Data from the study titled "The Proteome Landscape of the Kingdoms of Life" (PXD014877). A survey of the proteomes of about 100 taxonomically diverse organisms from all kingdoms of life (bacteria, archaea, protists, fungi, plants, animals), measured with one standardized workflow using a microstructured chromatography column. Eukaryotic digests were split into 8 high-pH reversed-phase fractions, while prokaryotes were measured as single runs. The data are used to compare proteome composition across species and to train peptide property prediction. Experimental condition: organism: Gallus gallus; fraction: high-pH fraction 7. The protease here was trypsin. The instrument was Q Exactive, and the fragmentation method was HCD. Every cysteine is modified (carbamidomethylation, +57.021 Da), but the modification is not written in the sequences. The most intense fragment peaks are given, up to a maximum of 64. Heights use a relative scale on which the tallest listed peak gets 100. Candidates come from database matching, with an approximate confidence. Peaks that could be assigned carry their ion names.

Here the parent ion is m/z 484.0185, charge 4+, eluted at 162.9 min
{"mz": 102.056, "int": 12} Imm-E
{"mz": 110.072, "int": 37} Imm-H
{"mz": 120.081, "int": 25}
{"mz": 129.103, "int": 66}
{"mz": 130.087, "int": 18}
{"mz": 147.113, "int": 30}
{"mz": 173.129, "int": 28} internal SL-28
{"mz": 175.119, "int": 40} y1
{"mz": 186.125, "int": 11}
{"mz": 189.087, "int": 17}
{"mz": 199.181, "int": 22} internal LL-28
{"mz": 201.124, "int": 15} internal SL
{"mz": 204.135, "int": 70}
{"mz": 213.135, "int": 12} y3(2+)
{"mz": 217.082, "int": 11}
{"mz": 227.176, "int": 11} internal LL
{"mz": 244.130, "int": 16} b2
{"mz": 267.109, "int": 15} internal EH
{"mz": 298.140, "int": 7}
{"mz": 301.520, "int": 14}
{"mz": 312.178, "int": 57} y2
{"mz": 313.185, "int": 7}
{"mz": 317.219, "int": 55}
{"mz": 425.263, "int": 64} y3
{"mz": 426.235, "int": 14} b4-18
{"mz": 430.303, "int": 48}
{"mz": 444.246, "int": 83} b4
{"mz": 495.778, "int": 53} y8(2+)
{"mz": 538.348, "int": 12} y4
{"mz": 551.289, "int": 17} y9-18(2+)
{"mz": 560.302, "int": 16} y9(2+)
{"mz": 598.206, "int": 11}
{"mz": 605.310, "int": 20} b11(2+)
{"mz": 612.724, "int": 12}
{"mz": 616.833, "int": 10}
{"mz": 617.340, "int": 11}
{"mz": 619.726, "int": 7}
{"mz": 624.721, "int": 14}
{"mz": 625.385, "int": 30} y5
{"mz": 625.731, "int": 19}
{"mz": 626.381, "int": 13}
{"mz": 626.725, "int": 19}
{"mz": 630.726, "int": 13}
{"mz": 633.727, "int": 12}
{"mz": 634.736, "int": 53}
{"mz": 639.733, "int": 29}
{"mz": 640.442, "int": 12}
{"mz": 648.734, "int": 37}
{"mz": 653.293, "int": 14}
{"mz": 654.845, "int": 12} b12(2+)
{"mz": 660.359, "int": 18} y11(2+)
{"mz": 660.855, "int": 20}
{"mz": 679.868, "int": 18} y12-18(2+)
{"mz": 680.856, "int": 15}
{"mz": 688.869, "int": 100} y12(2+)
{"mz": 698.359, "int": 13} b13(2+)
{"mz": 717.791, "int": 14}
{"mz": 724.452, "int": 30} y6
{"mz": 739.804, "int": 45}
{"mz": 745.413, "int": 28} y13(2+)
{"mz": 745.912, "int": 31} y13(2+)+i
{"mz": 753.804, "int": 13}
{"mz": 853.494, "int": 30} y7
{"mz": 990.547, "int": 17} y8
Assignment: KN[Deamidated]SLLGSLEHEVSILHR - 0.99
Modified residues: deamidation on N2 | Calculated mass: 1932.0429 Da | Precursor mass error: +1.0 ppm | Precursor neutral mass: 1932.045 Da | Order not shown by the fragments: K1-N2, S3-L4, S7-L8